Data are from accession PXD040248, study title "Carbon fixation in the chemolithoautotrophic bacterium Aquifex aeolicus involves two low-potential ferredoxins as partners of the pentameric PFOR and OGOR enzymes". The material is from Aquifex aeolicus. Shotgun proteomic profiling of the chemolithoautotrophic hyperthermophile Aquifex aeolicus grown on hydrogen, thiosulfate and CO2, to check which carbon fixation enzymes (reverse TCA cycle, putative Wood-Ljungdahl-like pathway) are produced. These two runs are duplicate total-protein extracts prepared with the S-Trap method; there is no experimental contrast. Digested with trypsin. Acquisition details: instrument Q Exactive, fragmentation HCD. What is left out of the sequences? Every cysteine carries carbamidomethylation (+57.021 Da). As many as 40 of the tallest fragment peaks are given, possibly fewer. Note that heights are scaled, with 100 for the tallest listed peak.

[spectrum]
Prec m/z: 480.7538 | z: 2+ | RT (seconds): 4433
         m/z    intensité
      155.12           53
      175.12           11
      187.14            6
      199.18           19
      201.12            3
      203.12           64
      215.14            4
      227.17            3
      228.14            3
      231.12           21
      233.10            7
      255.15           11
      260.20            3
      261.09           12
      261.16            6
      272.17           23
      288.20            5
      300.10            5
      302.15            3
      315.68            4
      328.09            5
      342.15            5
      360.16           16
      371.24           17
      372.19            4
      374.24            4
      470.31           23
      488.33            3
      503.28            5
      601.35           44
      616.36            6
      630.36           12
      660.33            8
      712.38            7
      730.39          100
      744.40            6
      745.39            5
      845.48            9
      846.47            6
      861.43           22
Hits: {"VMEMVVPR": "firm, 99%"}
Modified residues: none | Molecular formula: C41H73N11O11S2 | Calculated mass: 959.4932 Da | Share of listed intensity explained: 67% | Bonds covered: 7 of 7 | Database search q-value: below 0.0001 | Neutral mass: 959.493 Da
Annotation: y6 (730.39), a2 (203.12), y5 (601.35), y4 (470.31), y2 (272.17), y7 (861.43), b2 (231.12), y3 (371.24), b3 (360.16), int ME (261.09), y2-NH3 (255.15), y1 (175.12), int ME-CO (233.10), y6-H2O (712.38), b3-H2O (342.15)